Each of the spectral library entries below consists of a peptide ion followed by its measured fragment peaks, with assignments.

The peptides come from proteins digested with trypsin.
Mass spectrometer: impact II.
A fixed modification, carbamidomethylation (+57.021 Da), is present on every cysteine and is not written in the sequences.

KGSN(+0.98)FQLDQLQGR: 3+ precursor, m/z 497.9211
(175.115,58)[y1] (197.124,74) (214.152,76) (232.137,76)[y2]
(244.088,81) (244.162,97) (272.167,66) (276.642,57)
(332.157,60)[b6^2] (343.169,71)[y3-NH3] (345.169,58) (360.195,310)[y3]
(362.200,136) (370.170,127)[b4-H2O] (388.180,185)[b4] (473.280,313)[y4]
(475.286,140) (484.209,999) (487.783,248) (535.247,236)[b5]
(545.280,67) (552.277,185) (567.275,59) (581.265,103)
(584.313,163)[y5-NH3] (601.338,276)[y5] (610.273,170) (622.226,85)
(638.348,288) (663.307,333)[b6] (669.271,97) (699.339,88)[y6-NH3]
(716.365,380)[y6] (751.433,174) (755.399,187) (776.389,73)[b7]
(797.418,60) (829.451,127)[y7] (872.367,79) (891.414,71)[b8]
Probability: 95%

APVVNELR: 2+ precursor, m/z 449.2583
(169.130,47) (175.115,92) (197.123,43) (211.105,60)
(228.130,102) (257.137,42) (284.136,121) (285.132,127)
(288.200,79)[y2] (290.144,74) (343.159,86) (371.194,100)
(371.690,66) (380.202,60) (381.163,171) (391.191,187)
(399.175,207) (403.225,142) (413.741,168)[y7^2] (429.736,56)
(451.261,44) (470.247,52) (498.243,179) (516.312,197)
(520.234,241) (531.288,153)[y4] (557.301,48) (567.265,128)
(585.273,47) (630.356,300)[y5] (631.265,78) (631.340,999)
(649.277,212) (656.311,64) (720.313,169) (729.425,288)[y6]
(742.374,237) (759.397,296) (807.346,56) (826.475,68)[y7]
Probability: 99%